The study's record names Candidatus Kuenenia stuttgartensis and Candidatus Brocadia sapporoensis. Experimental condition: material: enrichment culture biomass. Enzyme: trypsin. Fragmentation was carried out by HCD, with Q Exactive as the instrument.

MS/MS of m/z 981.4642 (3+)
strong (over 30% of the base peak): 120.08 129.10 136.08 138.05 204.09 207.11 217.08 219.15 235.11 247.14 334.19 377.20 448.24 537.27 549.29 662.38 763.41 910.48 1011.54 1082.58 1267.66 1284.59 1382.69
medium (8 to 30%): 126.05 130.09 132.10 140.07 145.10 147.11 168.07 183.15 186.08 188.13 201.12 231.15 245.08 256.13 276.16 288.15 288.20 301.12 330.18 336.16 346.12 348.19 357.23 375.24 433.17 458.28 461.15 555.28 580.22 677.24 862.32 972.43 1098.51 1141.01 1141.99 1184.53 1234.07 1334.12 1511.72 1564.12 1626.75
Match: KFVTVSPAEAYTDEDGQATFTITATEK, carrying a sodium ion in place of a proton (+21.982 Da) at an undetermined site (very likely, 90%)
Source protein: Big-1 domain-containing protein (BIY37_01210, A0A1V6M312)
Position in protein: 10-36
Organism: Candidatus Brocadia
Observed mass: 2941.371 Da
Assignments: 120.08 (F immonium) | 129.10 (y1-H2O+) | 130.09 (y1-NH3+) | 136.08 (Y immonium) | 147.11 (y1+) | 201.12 (internal VT) | 207.11 (internal AY-CO) | 217.08 (internal TD) | 219.15 (internal FV-CO) | 235.11 (internal AY) | 245.08 (internal DE) | 247.14 (internal FV) | 256.13 (internal SPA) | 276.16 (y2+) | 288.15 (internal TVS) | 301.12 (internal DGQ) | 330.18 (internal FVT-H2O) | 336.16 (internal AYT) | 346.12 (internal TDE) | 348.19 (internal FVT) | 357.23 (b3-H2O+) | 375.24 (b3+) | 377.20 (y3+) | 448.24 (y4+) | 458.28 (b4-H2O+) | 461.15 (internal TDED) | 549.29 (y5+) | 662.38 (b6+) | 763.41 (y7+) | 910.48 (y8+) | 972.43 (y18-H2O++) | 1011.54 (y9+) | 1082.58 (y10+) | 1141.01 (b21++) | 1184.53 (y22++) | 1234.07 (y23++) | 1267.66 (y12+) | 1284.59 (y24++) | 1334.12 (b25++) | 1382.69 (y13+) | 1511.72 (y14+) | 1626.75 (y15+)